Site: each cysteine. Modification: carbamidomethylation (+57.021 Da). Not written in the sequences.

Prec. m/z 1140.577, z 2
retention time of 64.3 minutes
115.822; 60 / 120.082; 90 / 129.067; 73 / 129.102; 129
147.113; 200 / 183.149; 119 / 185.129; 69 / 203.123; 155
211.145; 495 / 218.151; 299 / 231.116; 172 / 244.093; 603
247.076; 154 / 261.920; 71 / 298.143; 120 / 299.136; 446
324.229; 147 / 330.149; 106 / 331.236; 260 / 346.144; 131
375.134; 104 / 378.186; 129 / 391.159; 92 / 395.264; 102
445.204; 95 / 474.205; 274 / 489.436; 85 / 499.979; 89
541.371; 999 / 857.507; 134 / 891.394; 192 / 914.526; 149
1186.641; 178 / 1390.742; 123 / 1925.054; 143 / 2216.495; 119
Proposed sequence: GADMVFITAGMGGGTGTGSAPIIAK (fairly confident)
Elemental formula: C98H162N26O32S2 | Share of listed intensity explained: 75% | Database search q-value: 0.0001 | From protein: Cell division protein FtsZ (ftsZ, A0A0B7GQU0) | Position in protein: 100-124 | Measured neutral mass: 2279.139 Da | Order not fixed by the main ion series: G1-A2, F6-M11, G12-T15, T17-A20, P21-I22
Peak annotations: 147.11 y1, 218.15 y2, 331.24 y3, 541.37 y5, 857.51 y9, 914.53 y10, 1186.64 y14, 129.07 b2, 244.09 b3, 375.13 b4, 474.21 b5, 129.10 y1-18, 183.15 int(PI-28), 185.13 int(IA), 203.12 int(MV-28), 211.15 int(PI), 231.12 int(MV), 247.08 int(DM), 324.23 int(PII), 346.14 int(DMV), 378.19 int(MVF), 395.26 int(APII), 120.08 immonium F

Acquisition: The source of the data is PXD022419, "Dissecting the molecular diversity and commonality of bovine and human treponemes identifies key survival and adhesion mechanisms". Sample details: material: cell pellet. The proteins were cleaved with trypsin. MS/MS acquired on Q Exactive.